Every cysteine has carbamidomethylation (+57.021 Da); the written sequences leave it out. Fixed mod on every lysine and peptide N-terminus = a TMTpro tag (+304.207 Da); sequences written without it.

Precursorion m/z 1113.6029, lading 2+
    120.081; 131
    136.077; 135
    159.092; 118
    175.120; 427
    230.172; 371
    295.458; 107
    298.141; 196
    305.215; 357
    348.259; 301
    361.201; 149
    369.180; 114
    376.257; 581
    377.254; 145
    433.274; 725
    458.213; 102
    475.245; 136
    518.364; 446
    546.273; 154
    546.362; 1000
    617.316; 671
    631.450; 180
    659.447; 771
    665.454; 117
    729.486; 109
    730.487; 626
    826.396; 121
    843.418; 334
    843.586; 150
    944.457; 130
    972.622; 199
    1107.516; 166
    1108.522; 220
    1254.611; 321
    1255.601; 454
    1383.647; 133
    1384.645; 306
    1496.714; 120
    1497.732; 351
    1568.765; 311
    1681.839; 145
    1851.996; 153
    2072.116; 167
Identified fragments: 175.120 [y1], 361.201 [y2], 475.245 [y3], 546.273 [y4], 617.316 [y5], 843.418 [y7], 944.457 [y8], 1107.516 [y9], 1254.611 [y10], 1383.647 [y11], 1496.714 [y12], 376.257 [b1], 433.274 [b2], 546.362 [b3], 659.447 [b4], 730.487 [b5], 843.586 [b6], 972.622 [b7], 458.213 [y3-NH3], 826.396 [y7-NH3], 348.259 [a1], 518.364 [a3], 631.450 [a4], 298.141 [internal PEA], 369.180 [internal PEAA], 120.081 [imm. F], 136.077 [imm. Y], 159.092 [imm. W], 305.215 [intact tag], 1108.522 [y9 isotope]
Best candidate: AGLLALEFYTPEAANWR
Probability: 0.99
Lower-ranked matches: n/a
Mods: only the fixed ones
Chemical formula: C98[13C]7H157N23[15N]2O28
Calculated mass: 2225.1805 Da
Error: +4.8 ppm
Share of listed intensity explained: 77%
Taxon: Mus musculus
Order not shown by the fragments: P11-E12

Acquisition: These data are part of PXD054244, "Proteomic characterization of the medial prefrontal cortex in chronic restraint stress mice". Species sampled: Mus musculus. Experimental condition: material: medial prefrontal cortex. The peptides come from proteins digested with trypsin. MS instrument: Orbitrap Fusion Lumos.